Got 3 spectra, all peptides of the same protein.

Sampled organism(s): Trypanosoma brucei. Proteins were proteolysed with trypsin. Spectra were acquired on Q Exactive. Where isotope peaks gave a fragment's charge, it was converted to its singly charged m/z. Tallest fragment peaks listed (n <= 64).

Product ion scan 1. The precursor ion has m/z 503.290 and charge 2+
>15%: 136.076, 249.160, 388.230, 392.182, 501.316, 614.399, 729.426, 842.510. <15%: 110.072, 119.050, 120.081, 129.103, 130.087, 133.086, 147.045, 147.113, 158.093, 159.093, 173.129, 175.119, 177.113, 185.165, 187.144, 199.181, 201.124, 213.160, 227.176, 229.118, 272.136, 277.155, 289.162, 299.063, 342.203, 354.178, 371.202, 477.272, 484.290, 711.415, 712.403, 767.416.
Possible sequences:
#1 YLDLIVNR, probability 0.99
Annotated peaks:
729.426: y6+
136.076: immonium Y
249.160: a2+
614.399: y5+
501.316: y4+
392.182: b3+
388.230: y3+
842.510: y7+
277.155: b2+
175.119: y1+
342.203: int(LDL)
272.136: y2-NH3+
229.118: int(LD)
201.124: int(LD-CO)
371.202: y3-NH3+
712.403: y6-NH3+
289.162: y2+
158.093: y1-NH3+
484.290: y4-NH3+
185.165: int(IV-CO)
711.415: y6-H2O+
213.160: int(IV)
199.181: int(LI-CO)
227.176: int(LI)

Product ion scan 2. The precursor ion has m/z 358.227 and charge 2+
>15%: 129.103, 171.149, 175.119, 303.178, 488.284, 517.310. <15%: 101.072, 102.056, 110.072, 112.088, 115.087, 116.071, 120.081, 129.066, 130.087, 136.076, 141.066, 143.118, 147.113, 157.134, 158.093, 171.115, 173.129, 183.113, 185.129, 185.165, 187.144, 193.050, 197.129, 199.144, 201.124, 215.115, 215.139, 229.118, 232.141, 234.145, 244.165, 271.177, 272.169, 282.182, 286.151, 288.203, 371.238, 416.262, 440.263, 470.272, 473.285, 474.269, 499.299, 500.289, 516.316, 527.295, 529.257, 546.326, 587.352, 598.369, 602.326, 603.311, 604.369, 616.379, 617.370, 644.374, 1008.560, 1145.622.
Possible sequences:
#1 VVTIAGR, probability 0.99
Annotated peaks:
517.310: y5+
171.149: a2+
175.119: y1+
303.178: y3+
416.262: y4+
199.144: b2+
598.369: y6-H2O+
187.144: int(TI-CO)
616.379: y6+
286.151: y3-NH3+
158.093: y1-NH3+
201.124: int(VT)
215.139: int(TI)
173.129: int(VT-CO)
157.134: int(IA-CO)
129.066: int(AG)
112.088: immonium R-NH3
215.115: y2-NH3+
183.113: int(VT-H2O)
232.141: y2+
101.072: int(AG-CO)
185.129: int(IA)
197.129: int(TI-H2O)
282.182: b3-H2O+
499.299: y5-H2O+
500.289: y5-NH3+

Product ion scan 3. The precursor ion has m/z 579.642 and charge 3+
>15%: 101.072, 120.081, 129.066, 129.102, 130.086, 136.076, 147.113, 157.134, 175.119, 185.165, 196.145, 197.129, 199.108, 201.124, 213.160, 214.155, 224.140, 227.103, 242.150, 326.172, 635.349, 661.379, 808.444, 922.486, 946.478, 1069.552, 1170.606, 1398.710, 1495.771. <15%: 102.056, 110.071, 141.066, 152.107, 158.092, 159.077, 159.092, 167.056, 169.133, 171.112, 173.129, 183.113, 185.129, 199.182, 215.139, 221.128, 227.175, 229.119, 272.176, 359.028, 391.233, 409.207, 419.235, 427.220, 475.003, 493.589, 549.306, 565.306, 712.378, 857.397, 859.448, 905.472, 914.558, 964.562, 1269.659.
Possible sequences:
#1 QLPEVTFNFNRPFK, probability 0.99
Annotated peaks:
1495.771: y12+
227.103: int(PE)
214.155: a2+
120.081: immonium F
1170.606: y9+
1069.552: y8+
922.486: y7+
199.108: int(PE-CO)
808.444: y6+
326.172: int(PEV)
1398.710: y11+
129.102: y1-H2O+
147.113: y1+
224.140: b2-H2O+
201.124: int(VT)
242.150: b2+
661.379: y5+
635.349: y10++
130.086: y1-NH3+
101.072: a1+
102.056: immonium E
1269.659: y10+
391.233: y3+
173.129: int(VT-CO)
549.306: b5-H2O+
183.113: int(VT-H2O)
427.220: int(PEVT)
905.472: y7-NH3+
229.119: int(EV)

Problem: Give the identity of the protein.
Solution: Lysine--tRNA ligase (Tb08.29O9.340, Q580G3).

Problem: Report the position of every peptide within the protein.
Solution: VVTIAGR (112-118), YLDLIVNR (217-224), QLPEVTFNFNRPFK (368-381).

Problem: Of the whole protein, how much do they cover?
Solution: 29 of 584 residues (5%).